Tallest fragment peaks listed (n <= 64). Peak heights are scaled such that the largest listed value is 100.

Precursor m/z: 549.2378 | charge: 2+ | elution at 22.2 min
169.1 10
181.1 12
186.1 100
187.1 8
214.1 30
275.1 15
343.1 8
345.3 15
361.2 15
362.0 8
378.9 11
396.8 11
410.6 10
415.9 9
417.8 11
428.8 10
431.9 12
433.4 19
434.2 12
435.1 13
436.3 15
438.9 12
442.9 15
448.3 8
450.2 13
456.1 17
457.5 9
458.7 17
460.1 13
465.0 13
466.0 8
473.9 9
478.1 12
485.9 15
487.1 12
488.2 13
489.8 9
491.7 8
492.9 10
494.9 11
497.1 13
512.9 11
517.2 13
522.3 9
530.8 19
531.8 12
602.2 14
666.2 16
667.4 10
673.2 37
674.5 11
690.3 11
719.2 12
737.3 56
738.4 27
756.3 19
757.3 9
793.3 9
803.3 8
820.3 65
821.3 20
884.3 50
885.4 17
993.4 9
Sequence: NVM[Oxidation]ADTQM[Oxidation]R
Certainty: 80%
Runners-up: something unlisted 20%
Assigned peaks:
169.1 10 ?
181.1 12 ?
186.1 100 a2
187.1 8 ?
214.1 30 b2
275.1 15 ?
343.1 8 b3-H2O
345.3 15 ?
361.2 15 b3
362.0 8 ?
378.9 11 ?
396.8 11 ?
410.6 10 ?
415.9 9 ?
417.8 11 ?
428.8 10 ?
431.9 12 ?
433.4 19 ?
434.2 12 ?
435.1 13 ?
436.3 15 ?
438.9 12 ?
442.9 15 ?
448.3 8 ?
450.2 13 y3
456.1 17 ?
457.5 9 ?
458.7 17 ?
460.1 13 ?
465.0 13 ?
466.0 8 ?
473.9 9 ?
478.1 12 ?
485.9 15 ?
487.1 12 ?
488.2 13 ?
489.8 9 ?
491.7 8 ?
492.9 10 ?
494.9 11 ?
497.1 13 ?
512.9 11 ?
517.2 13 ?
522.3 9 ?
530.8 19 ?
531.8 12 ?
602.2 14 ?
666.2 16 y5
667.4 10 ?
673.2 37 ?
674.5 11 ?
690.3 11 ?
719.2 12 ?
737.3 56 y6
738.4 27 y6+i
756.3 19 ?
757.3 9 ?
793.3 9 ?
803.3 8 ?
820.3 65 ?
821.3 20 ?
884.3 50 y7
885.4 17 y7+i
993.4 9 ?

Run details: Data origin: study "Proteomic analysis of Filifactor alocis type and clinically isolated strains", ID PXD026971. The sample is from Filifactor alocis. Conditions of this sample: material: cells; medium: fastidious anaerobe agar; time: 3 days; extract: tryptic digest (PreOmics iST). The protease used was trypsin. The measurements used Orbitrap Fusion as the mass spectrometer and HCD for fragmentation. Fragment masses are of low resolution, good to about 0.5 m/z.